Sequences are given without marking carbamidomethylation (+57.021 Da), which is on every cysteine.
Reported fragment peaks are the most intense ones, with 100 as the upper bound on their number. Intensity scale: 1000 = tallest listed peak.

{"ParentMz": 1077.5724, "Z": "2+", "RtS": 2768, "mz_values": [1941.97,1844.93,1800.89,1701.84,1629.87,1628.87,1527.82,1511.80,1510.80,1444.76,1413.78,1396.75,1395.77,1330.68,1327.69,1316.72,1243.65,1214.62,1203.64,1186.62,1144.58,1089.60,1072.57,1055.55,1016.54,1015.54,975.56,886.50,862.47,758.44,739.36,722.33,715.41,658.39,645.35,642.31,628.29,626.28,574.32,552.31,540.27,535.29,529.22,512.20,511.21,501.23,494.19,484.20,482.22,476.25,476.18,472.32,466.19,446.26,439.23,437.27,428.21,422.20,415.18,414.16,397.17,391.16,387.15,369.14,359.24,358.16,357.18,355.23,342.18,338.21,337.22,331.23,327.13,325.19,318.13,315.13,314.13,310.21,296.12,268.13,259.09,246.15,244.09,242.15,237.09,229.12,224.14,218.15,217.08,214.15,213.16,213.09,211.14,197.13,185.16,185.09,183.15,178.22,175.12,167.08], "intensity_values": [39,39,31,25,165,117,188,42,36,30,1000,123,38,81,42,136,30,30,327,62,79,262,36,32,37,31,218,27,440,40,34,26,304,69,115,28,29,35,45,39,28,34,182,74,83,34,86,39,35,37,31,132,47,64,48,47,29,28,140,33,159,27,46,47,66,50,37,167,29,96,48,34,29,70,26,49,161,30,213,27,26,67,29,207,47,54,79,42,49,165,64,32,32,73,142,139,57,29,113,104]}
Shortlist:
- VLPSETNPLNNLFGGELLAR (firm)
Mods: none
Molecular formula: C96H156N26O30
Calculated monoisotopic mass: 2153.1481 Da
Precursor error: -8.3 ppm
Intensity explained: 65%
Cleavages seen: 16 of 19
Protein match: Thioesterase superfamily protein (Fjoh_0987, A5FLA1)
Position in protein: 17-36
Neutral mass: 2153.130 Da
Cleavage: one end was not made by the enzyme
Ions assigned: y1 175.12; y2 246.15; y3 359.24; y4 472.32; y6 658.39; y7 715.41; y8 862.47; y9 975.56; y10 1089.60; y11 1203.64; y12 1316.72; y13 1413.78; y14 1527.82; y15 1628.87; y17 1844.93; b2 213.16; b3 310.21; y10-NH3 1072.57; y11-NH3 1186.62; y13-H2O 1395.77; y13-NH3 1396.75; y14-NH3 1510.80; a2 185.16; int. PS-H2O 167.08; int. LP-CO 183.15; int. PS 185.09; int. LP 211.14; int. SE 217.08; int. GGE 244.09; int. PSE-H2O 296.12; int. PSE 314.13; int. SET 318.13; int. NPL 325.19; int. LNN 342.18; int. GGEL 357.18; int. FGGE 391.16; int. PSET 415.18; int. NPLN 439.23; int. PSETN 529.22; int. PLNNL 552.31; int. PSETNP 626.28; y14-NH3 isotope 1511.80; y15 isotope 1629.87

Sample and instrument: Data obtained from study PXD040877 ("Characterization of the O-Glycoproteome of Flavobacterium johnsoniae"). Organism(s): Flavobacterium johnsoniae UW101. Conditions of this sample: strain: UW101; material: soluble fraction; extract: SDS-PAGE gel bands, trypsin digest. Proteins were digested with trypsin. Instrument of acquisition: Orbitrap Fusion Lumos.